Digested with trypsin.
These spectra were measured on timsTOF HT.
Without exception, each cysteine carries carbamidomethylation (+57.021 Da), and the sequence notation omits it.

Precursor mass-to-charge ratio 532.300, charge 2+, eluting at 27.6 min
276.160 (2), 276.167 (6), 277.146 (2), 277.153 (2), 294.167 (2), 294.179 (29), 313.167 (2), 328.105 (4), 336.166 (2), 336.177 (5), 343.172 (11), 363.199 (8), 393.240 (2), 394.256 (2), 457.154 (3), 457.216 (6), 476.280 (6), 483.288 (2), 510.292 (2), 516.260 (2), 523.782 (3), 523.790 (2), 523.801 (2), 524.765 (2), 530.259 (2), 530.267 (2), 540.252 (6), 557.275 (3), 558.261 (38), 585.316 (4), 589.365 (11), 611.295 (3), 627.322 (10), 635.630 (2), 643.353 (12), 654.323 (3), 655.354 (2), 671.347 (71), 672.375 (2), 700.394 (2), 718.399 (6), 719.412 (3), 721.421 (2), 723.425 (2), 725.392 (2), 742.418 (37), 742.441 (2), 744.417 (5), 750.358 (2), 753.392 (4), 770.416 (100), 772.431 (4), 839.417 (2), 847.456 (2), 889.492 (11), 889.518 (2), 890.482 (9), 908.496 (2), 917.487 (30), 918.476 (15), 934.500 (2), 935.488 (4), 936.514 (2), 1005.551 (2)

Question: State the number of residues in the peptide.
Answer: It contains 9 residues.

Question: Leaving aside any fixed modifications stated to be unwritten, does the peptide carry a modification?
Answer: No reportable modification.

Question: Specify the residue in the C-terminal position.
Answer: K (lysine).

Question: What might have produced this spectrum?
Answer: RADNTLVFK
Certainty: almost certain

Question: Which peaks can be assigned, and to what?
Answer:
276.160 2 n/a
276.167 6 n/a
277.146 2 n/a
277.153 2 y2-17
294.167 2 n/a
294.179 29 y2
313.167 2 n/a
328.105 4 n/a
336.166 2 n/a
336.177 5 b6^2+
343.172 11 b3
363.199 8 n/a
393.240 2 n/a
394.256 2 n/a
457.154 3 n/a
457.216 6 b4
476.280 6 n/a
483.288 2 n/a
510.292 2 n/a
516.260 2 n/a
523.782 3 precursor-17^2+
523.790 2 n/a
523.801 2 n/a
524.765 2 n/a
530.259 2 n/a
530.267 2 a5
540.252 6 b5-18
557.275 3 n/a
558.261 38 b5
585.316 4 n/a
589.365 11 y5-18
611.295 3 n/a
627.322 10 n/a
635.630 2 n/a
643.353 12 a6
654.323 3 b6-17
655.354 2 n/a
671.347 71 b6
672.375 2 n/a
700.394 2 n/a
718.399 6 n/a
719.412 3 n/a
721.421 2 y6
723.425 2 n/a
725.392 2 n/a
742.418 37 a7
742.441 2 n/a
744.417 5 n/a
750.358 2 n/a
753.392 4 b7-17
770.416 100 b7
772.431 4 n/a
839.417 2 n/a
847.456 2 n/a
889.492 11 a8
889.518 2 n/a
890.482 9 n/a
908.496 2 n/a
917.487 30 b8
918.476 15 n/a
934.500 2 n/a
935.488 4 n/a
936.514 2 n/a
1005.551 2 n/a

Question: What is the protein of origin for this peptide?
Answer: Uncharacterized protein (NEF87_004594, A0ABY6HXQ7), residues 6 to 14.

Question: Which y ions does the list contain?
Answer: y2 and y6.

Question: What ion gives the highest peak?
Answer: m/z 770.416 is b7: the first 7 residues (RADNTLV), charge 1+.

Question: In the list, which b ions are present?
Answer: b3, b4, b5, b6, b7 and b8.